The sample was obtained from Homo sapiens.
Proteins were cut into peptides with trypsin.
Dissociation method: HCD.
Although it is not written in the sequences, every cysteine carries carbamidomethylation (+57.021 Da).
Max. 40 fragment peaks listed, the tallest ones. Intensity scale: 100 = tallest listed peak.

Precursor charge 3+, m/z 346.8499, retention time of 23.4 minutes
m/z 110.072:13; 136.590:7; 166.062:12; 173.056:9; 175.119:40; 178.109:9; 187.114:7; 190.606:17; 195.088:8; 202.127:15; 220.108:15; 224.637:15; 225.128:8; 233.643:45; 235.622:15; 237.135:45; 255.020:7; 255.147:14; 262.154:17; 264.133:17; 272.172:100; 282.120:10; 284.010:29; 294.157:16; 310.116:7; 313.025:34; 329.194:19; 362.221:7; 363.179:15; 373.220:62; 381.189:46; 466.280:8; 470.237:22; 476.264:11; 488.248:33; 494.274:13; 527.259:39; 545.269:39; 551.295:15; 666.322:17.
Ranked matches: {"VHGSLGDTPR": "99%"}
Elemental formula: C43H71N15O15
Error: +2.4 ppm
Explained intensity: 72%
Backbone bonds with an ion: 9 of 9
Source protein: Histone-lysine N-methyltransferase EHMT2 (EHMT2, Q96KQ7)
Taxon: Homo sapiens
Peaks accounted for:
- y1 +R, 175.12
- y2 +P, 272.17
- y2^2+, 136.59
- y3 +T, 373.22
- y3^2+, 187.11
- y4 +D, 488.25
- y5 +G, 545.27
- y9^2+, 470.24
- b2 +VH, 237.14
- b3 +G, 294.16
- b4 +S, 381.19
- b5 +L, 494.27
- b6 +G, 551.30
- b7 +D, 666.32
- y2-NH3, 255.15
- y3-H2O^2+, 178.11
- y4-H2O^2+, 235.62
- y5-H2O, 527.26
- y5-H2O^2+, 264.13
- b4-H2O, 363.18
- b5-H2O, 476.26
- a5, 466.28
- GD internal, 173.06
- HG internal, 195.09
- HGS internal, 282.12
- imm. H, 110.07